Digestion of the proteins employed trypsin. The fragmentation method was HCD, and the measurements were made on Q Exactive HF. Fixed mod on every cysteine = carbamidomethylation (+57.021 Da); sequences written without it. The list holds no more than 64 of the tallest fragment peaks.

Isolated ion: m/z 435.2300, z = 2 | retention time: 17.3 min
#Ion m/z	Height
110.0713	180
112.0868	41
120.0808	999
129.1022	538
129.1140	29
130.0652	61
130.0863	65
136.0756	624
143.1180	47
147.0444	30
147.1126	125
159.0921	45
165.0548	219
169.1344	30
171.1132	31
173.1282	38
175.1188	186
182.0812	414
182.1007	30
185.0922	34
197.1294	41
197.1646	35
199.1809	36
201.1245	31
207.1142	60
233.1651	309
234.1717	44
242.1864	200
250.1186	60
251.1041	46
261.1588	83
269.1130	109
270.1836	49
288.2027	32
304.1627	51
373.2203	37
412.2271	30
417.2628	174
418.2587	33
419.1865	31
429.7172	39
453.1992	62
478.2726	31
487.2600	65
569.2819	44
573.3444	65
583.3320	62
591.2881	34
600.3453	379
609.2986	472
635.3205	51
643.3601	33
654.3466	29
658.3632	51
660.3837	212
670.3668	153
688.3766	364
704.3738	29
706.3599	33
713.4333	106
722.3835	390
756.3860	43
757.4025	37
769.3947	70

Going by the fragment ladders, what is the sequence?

The neutral mass is 868.445 Da for the 2+ precursor at m/z 435.2300.

Take water plus a proton (19.018) as the start and read the y series from the C-terminus:
y1 182.0812: +163.0634 = Y
y2 269.1130: +87.0318 = S
y4 453.1992: +184.0862 = possibly P + S (order not shown)
y5 609.2986: +156.0994 = R
y6 722.3835: +113.0849 = L/I
Last y -> MH+ (whole peptide): 147.07 = F

b ladder, starting at 1.007 for a proton, read from the N-terminus:
b2 261.1588: +260.1515 = possibly F + L/I (order not shown)
b3 417.2628: +156.1040 = R
b 688.3766: +271.1138 = possibly D + R (order not shown)
The last b ion falls 163.07 short of MH+ minus water, which corresponds to Y

That gives FLR{184.0862}SY; these steps do not settle the rest. L is written for L/I.

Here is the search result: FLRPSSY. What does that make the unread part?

184.0862: PS, 184.085 by calculation
Calculated mass 868.444 Da; observed 868.445 Da.

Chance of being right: 98%
Identified fragments:
120.0808	Imm-F
136.0756	Imm-Y
609.2986	y5
182.0812	y1
722.3835	y6
688.3766	b6
233.1651	a2
660.3837	a6
417.2628	b3
670.3668	b6-H2O
269.1130	y2
261.1588	b2
583.3320	b5-H2O
453.1992	y4
251.1041	y2-H2O
112.0868	Imm-R-NH3
591.2881	y5-H2O
185.0922	internal-PS
129.1140	Imm-R
704.3738	y6-H2O